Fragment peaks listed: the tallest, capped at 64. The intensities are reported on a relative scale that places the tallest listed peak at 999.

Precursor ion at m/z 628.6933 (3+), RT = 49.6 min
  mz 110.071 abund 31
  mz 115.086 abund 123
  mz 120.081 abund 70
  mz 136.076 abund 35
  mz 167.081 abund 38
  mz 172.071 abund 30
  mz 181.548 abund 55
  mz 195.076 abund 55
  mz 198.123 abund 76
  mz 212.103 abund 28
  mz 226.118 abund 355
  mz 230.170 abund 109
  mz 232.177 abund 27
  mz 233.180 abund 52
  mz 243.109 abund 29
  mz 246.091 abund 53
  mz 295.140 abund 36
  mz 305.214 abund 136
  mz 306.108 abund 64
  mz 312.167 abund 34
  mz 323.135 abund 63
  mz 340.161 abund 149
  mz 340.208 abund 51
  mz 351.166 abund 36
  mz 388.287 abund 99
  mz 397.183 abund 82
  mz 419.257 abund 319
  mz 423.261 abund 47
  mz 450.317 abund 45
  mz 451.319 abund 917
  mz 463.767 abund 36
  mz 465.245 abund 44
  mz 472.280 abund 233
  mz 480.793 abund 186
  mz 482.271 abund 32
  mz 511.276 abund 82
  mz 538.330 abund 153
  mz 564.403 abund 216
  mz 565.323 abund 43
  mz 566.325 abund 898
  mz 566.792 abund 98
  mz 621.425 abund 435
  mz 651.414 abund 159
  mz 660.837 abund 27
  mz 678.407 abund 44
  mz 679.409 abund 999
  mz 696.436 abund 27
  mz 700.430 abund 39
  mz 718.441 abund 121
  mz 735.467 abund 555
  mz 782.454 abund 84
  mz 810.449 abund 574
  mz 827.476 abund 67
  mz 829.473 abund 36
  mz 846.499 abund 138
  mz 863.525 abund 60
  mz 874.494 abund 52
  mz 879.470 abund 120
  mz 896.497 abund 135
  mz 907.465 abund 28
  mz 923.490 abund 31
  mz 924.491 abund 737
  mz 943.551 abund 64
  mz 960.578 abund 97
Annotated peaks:
y_1 451.319
y_2 564.403
y_3 621.425
y_4 735.467
y_5 863.525
y_6 960.578
y_6++ 480.793
b_1 419.257
b_2 566.325
b_3 679.409
b_4 810.449
b_5 924.491
y_4-NH3 718.441
y_5-NH3 846.499
y_6-NH3 943.551
y_6-NH3++ 472.280
b_5-NH3 907.465
a_2 538.330
a_3 651.414
a_4 782.454
a_5 896.497
internal-NG 172.071
internal-PQ-CO 198.123
internal-NP 212.103
internal-PQ 226.118
internal-QN 243.109
internal-MN 246.091
internal-NPQ 340.161
internal-PQNG 397.183
Imm-F 120.081
cleaved tag 305.214
Peptide candidates:
#1 [+304.2071]-NFLMNPQNGLK[+304.2071] (99%)
Formula: C72[13C]14H140N18[15N]4O22S | Calculated monoisotopic mass: 1883.0584 Da | Error: -0.2 ppm | Explained intensity: 82% | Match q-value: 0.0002 | From protein: Ubiquitin-like domain-containing CTD phosphatase 1 (Ublcp1, Q8BGR9) | Location: 257-267 | Protein's organism: Mus musculus | Residues whose order the peaks leave open: none

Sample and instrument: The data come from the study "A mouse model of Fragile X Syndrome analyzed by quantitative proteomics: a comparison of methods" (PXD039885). This one is from Mus musculus. Recorded for this sample: material: cerebellum; tmt mix: wild type and Fmr1 knockout. Digestion enzyme: trypsin. Fragmentation: HCD; instrument: Orbitrap Eclipse.